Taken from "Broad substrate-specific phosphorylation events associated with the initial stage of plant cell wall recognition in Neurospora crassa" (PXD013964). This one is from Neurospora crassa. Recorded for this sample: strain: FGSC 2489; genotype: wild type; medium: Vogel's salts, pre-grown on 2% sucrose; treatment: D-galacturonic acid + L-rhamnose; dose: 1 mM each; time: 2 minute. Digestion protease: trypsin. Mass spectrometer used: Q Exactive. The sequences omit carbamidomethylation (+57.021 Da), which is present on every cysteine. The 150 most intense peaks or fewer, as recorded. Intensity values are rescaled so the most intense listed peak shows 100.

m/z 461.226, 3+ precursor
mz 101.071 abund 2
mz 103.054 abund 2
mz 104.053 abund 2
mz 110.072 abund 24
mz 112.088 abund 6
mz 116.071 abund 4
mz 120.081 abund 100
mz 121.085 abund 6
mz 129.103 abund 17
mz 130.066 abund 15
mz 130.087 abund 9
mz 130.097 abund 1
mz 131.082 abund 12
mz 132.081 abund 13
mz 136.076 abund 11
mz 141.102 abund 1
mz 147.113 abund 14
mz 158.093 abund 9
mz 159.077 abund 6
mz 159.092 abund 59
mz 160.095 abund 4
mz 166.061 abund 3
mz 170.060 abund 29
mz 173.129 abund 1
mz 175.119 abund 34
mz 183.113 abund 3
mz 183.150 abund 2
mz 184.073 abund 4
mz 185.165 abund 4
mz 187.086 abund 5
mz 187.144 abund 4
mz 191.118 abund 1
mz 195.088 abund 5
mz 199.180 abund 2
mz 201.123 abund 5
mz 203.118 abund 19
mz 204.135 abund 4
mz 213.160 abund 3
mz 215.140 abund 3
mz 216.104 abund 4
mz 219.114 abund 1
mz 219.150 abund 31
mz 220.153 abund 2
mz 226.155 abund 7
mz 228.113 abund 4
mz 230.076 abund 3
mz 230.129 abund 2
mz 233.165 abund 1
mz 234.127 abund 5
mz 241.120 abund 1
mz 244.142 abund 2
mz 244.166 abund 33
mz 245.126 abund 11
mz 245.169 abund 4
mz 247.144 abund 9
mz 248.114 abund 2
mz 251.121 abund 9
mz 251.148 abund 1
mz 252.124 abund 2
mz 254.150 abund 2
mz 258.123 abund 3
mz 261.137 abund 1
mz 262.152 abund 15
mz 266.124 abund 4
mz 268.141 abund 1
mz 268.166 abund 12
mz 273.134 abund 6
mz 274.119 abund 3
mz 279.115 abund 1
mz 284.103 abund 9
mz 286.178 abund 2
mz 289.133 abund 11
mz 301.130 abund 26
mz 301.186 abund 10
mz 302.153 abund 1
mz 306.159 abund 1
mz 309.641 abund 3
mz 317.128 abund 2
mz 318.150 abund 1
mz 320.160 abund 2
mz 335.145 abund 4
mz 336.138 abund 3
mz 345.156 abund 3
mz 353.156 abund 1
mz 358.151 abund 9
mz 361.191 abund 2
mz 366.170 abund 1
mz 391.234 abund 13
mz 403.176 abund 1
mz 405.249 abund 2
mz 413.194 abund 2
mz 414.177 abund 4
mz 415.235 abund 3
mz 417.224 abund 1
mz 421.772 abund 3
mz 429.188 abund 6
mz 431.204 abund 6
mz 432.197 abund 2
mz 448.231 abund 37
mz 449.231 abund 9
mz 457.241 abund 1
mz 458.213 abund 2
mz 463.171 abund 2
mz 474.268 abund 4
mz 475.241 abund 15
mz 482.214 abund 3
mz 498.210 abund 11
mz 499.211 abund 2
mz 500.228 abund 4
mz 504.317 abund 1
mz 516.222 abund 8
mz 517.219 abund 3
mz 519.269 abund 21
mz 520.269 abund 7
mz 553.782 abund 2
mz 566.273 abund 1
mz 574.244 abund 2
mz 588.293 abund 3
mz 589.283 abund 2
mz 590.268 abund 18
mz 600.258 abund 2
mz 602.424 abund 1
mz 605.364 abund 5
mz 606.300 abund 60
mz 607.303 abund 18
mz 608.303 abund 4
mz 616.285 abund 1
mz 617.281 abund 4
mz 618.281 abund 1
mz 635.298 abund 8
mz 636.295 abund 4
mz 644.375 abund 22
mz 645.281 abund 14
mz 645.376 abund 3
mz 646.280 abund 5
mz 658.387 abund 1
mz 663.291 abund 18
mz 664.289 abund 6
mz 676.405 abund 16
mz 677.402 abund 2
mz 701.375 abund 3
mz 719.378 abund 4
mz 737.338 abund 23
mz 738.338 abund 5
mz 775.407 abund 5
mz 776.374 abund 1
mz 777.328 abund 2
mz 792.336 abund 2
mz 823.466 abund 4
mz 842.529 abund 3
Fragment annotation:
m/z 110.072: imm H
m/z 112.088: imm R-NH3
m/z 120.081: imm F
m/z 121.085: imm F isotope
m/z 131.082: AS-CO internal
m/z 136.076: imm Y
m/z 158.093: y1-NH3
m/z 159.077: AS internal
m/z 159.092: imm W
m/z 160.095: imm W isotope
m/z 173.129: LS-CO internal
m/z 175.119: y1
m/z 183.113: LS-H2O internal
m/z 195.088: HG internal
m/z 201.123: LS internal
m/z 216.104: y3-NH3++
m/z 230.129: AW-CO internal
m/z 244.142: y2-H2O
m/z 245.126: y2-NH3
m/z 258.123: AW internal
m/z 262.152: y2
m/z 266.124: HGA internal
m/z 273.134: a2
m/z 274.119: WS internal
m/z 301.130: b2
m/z 345.156: SAW internal
m/z 353.156: HGAS internal
m/z 358.151: b3
m/z 429.188: b4
m/z 431.204: y3-NH3
m/z 448.231: y3
m/z 449.231: y3 isotope
m/z 498.210: b5-H2O
m/z 499.211: b5-H2O isotope
m/z 516.222: b5
m/z 519.269: y4
m/z 520.269: y4 isotope
m/z 588.293: y5-H2O
m/z 606.300: y5
m/z 607.303: y5 isotope
m/z 608.303: y5 2nd isotope
m/z 635.298: a6
m/z 645.281: b6-H2O
m/z 646.280: b6-H2O isotope
m/z 663.291: b6
m/z 664.289: b6 isotope
m/z 701.375: y6-H2O
m/z 719.378: y6
m/z 776.374: b7
Peptide: YHGASFLSAWSR
Confidence: confident
Mods: none; Formula: C64H88N18O17; Matched intensity: 53%; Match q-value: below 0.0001; Protein match: Importin subunit beta-3 (NCU02357, Q7S4W9); Protein positions: 857-868; Neutral mass: 1380.656 Da